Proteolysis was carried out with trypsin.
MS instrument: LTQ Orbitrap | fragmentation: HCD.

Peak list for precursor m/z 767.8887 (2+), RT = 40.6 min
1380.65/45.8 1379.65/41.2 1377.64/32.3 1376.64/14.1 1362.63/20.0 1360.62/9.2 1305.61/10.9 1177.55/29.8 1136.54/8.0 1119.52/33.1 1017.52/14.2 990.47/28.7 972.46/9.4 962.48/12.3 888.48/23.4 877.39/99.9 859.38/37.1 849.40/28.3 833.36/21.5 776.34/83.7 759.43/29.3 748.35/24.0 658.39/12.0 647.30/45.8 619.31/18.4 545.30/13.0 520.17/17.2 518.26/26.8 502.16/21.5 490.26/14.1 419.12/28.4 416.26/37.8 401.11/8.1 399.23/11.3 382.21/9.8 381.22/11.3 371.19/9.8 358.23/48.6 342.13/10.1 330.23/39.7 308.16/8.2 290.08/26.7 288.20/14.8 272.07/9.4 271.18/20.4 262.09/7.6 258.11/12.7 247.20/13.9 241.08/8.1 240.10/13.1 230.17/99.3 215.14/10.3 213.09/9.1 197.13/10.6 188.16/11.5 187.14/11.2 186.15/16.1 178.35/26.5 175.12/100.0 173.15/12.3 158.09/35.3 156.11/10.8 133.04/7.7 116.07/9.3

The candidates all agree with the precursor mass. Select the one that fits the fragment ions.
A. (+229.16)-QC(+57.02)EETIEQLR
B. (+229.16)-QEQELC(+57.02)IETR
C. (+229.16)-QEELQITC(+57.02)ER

Option A: (+229.16)-QC(+57.02)EETIEQLR. The b and y ion matches total 16 for A, 3 for B and 3 for C.

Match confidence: 99%
Annotation: 175.12: y1; 288.20: y2; 416.26: y3; 545.30: y4; 658.39: y5; 759.43: y6; 888.48: y7; 1017.52: y8; 1177.55: y9; 358.23: b1; 518.26: b2; 647.30: b3; 776.34: b4; 877.39: b5; 990.47: b6; 1119.52: b7; 158.09: y1-17; 271.18: y2-17; 399.23: y3-17; 859.38: b5-18; 972.46: b6-18; 330.23: a1; 490.26: a2; 619.31: a3; 748.35: a4; 849.40: a5; 962.48: a6; 187.14: int(TI-28); 197.13: int(TI-18); 215.14: int(TI); 240.10: int(EQ-18); 258.11: int(EQ); 262.09: int(C(+57.02)E-28); 272.07: int(C(+57.02)E-18); 290.08: int(C(+57.02)E); 371.19: int(IEQ); 401.11: int(C(+57.02)EE-18); 419.12: int(C(+57.02)EE); 520.17: int(C(+57.02)EET); 133.04: Imm-C(cam); 230.17: whole tag